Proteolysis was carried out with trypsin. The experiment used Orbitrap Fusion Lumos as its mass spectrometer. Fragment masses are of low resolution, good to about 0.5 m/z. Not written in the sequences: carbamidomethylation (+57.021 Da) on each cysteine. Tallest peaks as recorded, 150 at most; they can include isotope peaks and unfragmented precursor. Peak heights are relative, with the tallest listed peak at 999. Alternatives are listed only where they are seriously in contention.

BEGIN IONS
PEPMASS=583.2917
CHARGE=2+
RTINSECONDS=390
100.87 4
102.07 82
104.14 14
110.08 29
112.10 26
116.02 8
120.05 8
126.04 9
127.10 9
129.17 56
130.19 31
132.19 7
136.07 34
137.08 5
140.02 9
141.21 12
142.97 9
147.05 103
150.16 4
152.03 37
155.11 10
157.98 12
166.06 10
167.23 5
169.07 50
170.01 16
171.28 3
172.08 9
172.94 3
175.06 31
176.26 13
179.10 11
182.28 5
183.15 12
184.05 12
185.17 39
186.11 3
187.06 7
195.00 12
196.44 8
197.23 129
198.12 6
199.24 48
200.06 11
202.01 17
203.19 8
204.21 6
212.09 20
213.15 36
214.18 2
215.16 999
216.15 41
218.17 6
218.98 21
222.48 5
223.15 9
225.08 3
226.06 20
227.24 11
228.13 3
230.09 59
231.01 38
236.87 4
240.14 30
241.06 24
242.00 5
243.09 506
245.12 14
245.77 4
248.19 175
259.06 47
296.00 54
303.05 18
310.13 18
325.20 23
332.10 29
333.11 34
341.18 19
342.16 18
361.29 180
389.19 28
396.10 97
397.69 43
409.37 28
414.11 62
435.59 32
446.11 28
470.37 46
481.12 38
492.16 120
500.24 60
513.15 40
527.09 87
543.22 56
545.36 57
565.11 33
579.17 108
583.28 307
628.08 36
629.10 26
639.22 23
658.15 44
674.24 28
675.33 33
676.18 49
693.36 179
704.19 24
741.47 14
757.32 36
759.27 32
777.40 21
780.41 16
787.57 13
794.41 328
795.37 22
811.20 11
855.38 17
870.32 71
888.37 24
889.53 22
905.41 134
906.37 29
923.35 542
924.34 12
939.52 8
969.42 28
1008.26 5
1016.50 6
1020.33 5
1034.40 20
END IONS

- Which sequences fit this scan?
    LEETNSMLTK | firm

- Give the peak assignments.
  y1 = 147.05, a2 = 215.16, y2-H2O = 230.09, b2 = 243.09, y2 = 248.19, y3 = 361.29, y4 = 492.16, y9++ = 527.09, y5 = 579.17, b6 = 674.24, y6-H2O = 675.33, y6 = 693.36, y7 = 794.41, y7 iso1 = 795.37, y8-H2O = 905.41, y8 = 923.35, y8 iso1 = 924.34, y9-H2O = 1034.40

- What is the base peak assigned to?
  The signal at m/z 215.16 is annotated a2: the first 2 residues (LE), charge 1+, minus CO.